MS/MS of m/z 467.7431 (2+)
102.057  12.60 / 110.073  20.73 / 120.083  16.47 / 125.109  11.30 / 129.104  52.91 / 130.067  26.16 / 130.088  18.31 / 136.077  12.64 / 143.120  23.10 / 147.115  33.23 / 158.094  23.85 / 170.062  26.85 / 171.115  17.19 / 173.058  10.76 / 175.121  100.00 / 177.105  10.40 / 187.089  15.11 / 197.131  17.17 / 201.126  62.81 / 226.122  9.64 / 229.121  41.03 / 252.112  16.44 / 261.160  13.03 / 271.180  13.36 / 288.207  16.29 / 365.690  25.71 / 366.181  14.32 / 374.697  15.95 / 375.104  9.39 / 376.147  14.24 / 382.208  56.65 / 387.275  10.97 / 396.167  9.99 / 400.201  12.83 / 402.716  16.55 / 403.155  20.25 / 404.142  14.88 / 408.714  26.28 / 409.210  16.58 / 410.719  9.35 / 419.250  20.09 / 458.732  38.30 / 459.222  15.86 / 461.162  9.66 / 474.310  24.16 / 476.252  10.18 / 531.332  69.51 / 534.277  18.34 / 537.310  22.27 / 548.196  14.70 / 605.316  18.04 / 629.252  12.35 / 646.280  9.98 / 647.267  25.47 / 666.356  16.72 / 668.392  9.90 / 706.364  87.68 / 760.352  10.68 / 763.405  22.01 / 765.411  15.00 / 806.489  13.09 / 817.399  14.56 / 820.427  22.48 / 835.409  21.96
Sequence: VETADMIR [0.99]
Monoisotopic mass: 933.4590 Da
Intensity explained: 34%
Backbone bonds with an ion: 7 of 7
Stretches of unproven order: none
Assignments:
imm. E: 102.06
y1-NH3: 158.09
y1: 175.12
a2: 201.13
b2: 229.12
y2-NH3: 271.18
y2: 288.21
y3: 419.25
parent-H2O²⁺: 458.73
y4: 534.28
y5: 605.32
y6: 706.36
y7-H2O: 817.40
y7: 835.41

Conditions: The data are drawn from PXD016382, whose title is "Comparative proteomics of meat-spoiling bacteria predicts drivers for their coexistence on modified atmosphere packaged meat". Recorded for this sample: material: bacterial cells; medium: meat simulation medium; time: exponential growth phase. Enzymatic digestion was performed using trypsin. How were the spectra acquired? On Q Exactive HF-X, using HCD.